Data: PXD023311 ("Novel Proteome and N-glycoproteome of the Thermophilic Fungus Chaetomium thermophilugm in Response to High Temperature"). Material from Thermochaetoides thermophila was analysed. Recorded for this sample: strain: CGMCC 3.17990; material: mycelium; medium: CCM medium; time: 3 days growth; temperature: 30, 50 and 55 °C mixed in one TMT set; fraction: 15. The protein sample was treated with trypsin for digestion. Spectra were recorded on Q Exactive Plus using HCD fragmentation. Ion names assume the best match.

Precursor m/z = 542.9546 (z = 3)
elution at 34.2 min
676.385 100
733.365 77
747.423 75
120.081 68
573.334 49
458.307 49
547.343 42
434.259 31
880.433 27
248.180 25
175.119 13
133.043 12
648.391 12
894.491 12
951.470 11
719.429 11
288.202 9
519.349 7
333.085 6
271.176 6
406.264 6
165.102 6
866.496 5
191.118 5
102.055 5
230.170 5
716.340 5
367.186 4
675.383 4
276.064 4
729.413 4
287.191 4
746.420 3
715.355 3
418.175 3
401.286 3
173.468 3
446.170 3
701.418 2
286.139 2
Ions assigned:
mz,ion
175.119,y1
288.202,y2
401.286,y3
458.307,y4
573.334,y5
733.365,y6
367.186,y6^2
880.433,y7
951.470,y8
287.191,b1
434.259,b2
547.343,b3
676.385,b4
747.423,b5
894.491,b6
271.176,y2-NH3
715.355,y6-H2O
716.340,y6-NH3
729.413,b5-H2O
406.264,a2
519.349,a3
648.391,a4
719.429,a5
866.496,a6
276.064,internal C[+57.0215]D
286.139,internal DGI
333.085,internal C[+57.0215]DG
446.170,internal C[+57.0215]DGI
102.055,E immonium
120.081,F immonium
133.043,C(cam) immonium
230.170,intact tag
First choice: [+229.1629]-GFLEAFC[+57.0215]DGILR
Assignment confidence: 0.99
Chemical formula: C71[13C]4H116N17[15N]O20S
Calculated mass: 1625.8439 Da
Matched intensity: 93%
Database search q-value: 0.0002
Protein: Putative ER to golgi transport protein (CTHT_0017030, G0S2F3)
Residues: 363-374